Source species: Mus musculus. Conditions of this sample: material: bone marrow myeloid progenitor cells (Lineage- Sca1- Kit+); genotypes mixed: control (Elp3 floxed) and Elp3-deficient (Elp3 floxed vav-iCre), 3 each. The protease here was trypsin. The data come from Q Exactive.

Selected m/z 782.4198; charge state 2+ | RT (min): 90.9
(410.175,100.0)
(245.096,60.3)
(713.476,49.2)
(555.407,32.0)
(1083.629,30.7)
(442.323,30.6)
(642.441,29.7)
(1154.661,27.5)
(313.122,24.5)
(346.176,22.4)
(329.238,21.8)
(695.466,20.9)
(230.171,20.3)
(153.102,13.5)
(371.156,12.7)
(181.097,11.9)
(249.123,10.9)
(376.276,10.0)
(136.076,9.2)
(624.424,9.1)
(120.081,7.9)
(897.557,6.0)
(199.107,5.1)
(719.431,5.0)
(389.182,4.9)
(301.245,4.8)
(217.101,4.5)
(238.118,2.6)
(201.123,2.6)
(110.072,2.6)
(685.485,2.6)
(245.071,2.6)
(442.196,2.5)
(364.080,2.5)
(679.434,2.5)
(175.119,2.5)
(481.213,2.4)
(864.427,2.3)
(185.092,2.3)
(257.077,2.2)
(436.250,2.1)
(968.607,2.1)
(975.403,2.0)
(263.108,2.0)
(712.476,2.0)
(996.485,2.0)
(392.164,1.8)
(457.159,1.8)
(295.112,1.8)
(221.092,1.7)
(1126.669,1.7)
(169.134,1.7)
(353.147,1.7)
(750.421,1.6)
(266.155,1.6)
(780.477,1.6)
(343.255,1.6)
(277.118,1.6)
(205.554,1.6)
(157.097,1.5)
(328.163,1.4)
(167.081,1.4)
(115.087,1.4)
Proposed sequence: (+229.16)-VIISAPSADAPM(+15.99)F (98%)
Mods: a TMT 6/10/11-plex tag on the N-terminus and oxidation on M12
Molecular formula: C68[13C]4H115N14[15N]O21S
Theoretical neutral mass: 1562.8217 Da
Cleavages seen: 10 of 12
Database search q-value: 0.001
Precursor neutral mass: 1562.825 Da
Annotated peaks: 313.122 [y2 +M(+15.99)F], 410.175 [y3 +P], 481.213 [y4 +A], 329.238 [b1 +(+229.16)-V], 442.323 [b2 +I], 555.407 [b3 +I], 642.441 [b4 +S], 713.476 [b5 +A], 897.557 [b7 +PS], 968.607 [b8 +A], 1083.629 [b9 +D], 1154.661 [b10 +A], 249.123 [y2-CH4SO], 295.112 [y2-H2O], 346.176 [y3-CH4SO], 392.164 [y3-H2O], 624.424 [b4-H2O], 695.466 [b5-H2O], 301.245 [a1], 685.485 [a5], 1126.669 [a10], 750.421 [prec-CH4SO++], 157.097 [int. PS-CO], 167.081 [int. PS-H2O], 185.092 [int. PS], 201.123 [int. IS], 217.101 [int. PM(+15.99)-CO], 245.096 [int. PM(+15.99)], 371.156 [int. PSAD], 442.196 [int. PSADA], 120.081 [immonium F], 230.171 [cleaved tag]